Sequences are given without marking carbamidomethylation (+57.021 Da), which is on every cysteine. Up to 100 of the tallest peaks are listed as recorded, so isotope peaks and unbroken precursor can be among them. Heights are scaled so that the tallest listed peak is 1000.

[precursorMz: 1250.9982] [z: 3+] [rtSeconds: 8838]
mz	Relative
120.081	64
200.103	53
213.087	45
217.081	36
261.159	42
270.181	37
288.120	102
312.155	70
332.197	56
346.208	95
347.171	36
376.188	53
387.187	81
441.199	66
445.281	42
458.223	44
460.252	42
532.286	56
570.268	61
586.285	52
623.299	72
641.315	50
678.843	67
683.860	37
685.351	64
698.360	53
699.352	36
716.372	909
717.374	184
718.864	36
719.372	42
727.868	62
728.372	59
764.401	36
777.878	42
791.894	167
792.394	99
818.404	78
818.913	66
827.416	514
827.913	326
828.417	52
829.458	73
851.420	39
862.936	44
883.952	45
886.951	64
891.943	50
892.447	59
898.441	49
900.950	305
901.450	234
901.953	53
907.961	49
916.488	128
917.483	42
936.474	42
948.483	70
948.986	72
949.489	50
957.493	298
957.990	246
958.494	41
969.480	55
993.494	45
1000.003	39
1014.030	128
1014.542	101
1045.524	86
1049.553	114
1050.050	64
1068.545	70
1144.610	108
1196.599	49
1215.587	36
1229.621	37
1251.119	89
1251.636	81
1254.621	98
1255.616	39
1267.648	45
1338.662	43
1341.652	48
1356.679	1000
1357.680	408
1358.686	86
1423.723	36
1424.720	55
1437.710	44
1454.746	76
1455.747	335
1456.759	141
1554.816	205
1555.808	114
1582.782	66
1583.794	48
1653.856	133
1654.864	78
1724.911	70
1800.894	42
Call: SEAVAQVFVHGESLQAFLIAVVVPDVESLPSWAQK, very high, 98%
Mods: none
Formula: C173H268N42O51
Matched intensity: 86%
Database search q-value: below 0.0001
Source protein: Long-chain-fatty-acid--CoA ligase 1 (Acsl1, P41216)
Position in protein: 581-615
Organism: Mus musculus
Stretches of unproven order: S1-E2, F8-H10, G11-E12, P24-D25, P30-S31, A33-K35
What each peak is:
  346.208 y3 +AQK
  532.286 y4 +W
  716.372 y6 +PS
  829.458 y7 +L
  916.488 y8 +S
  1045.524 y9 +E
  1144.610 y10 +V
  1356.679 y12 +PD
  678.843 y12++
  1455.747 y13 +V
  1554.816 y14 +V
  1724.911 y16 +AV
  217.081 b2 +SE
  288.120 b3 +A
  387.187 b4 +V
  458.223 b5 +A
  586.285 b6 +Q
  685.351 b7 +V
  1068.545 b10 +FVH
  1254.621 b12 +GE
  1341.652 b13 +S
  1454.746 b14 +L
  727.868 b14++
  1582.782 b15 +Q
  791.894 b15++
  827.416 b16++ +A
  1800.894 b17 +F
  900.950 b17++
  957.493 b18++ +L
  1014.030 b19++ +I
  1049.553 b20++ +A
  698.360 y6-H2O
  699.352 y6-NH3
  1338.662 y12-H2O
  719.372 y13-H2O++
  1437.710 b14-NH3
  718.864 b14-H2O++
  818.404 b16-H2O++
  891.943 b17-H2O++
  948.483 b18-H2O++
  200.103 internal AQ
  213.087 internal PD
  261.159 internal FL
  270.181 internal AVV
  312.155 internal VPD
  332.197 internal AFL
  347.171 internal QAF
  441.199 internal PDVE
  445.281 internal AFLI
  460.252 internal LQAF
  570.268 internal PSWAQ
  641.315 internal PDVESL
  120.081 immonium F
  717.374 y6 isotope
  728.372 b14++ isotope
  792.394 b15++ isotope
  818.913 b16-H2O++ isotope
  827.913 b16++ isotope
  828.417 b16++ 2nd isotope
  892.447 b17-H2O++ isotope
  901.450 b17++ isotope
  901.953 b17++ 2nd isotope
  948.986 b18-H2O++ isotope
  949.489 b18-H2O++ 2nd isotope
  957.990 b18++ isotope
  958.494 b18++ 2nd isotope
  1050.050 b20++ isotope
  1255.616 b12 isotope
  1357.680 y12 isotope
  1358.686 y12 2nd isotope
  1456.759 y13 isotope
  1555.808 y14 isotope
  1583.794 b15 isotope

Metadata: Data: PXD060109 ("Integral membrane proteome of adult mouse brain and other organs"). Sample origin: Mus musculus. Experimental condition: genotype: wild type; material: heart; extract: integral membrane fraction (carbonate-extracted); time: adult. The peptides come from proteins digested with trypsin.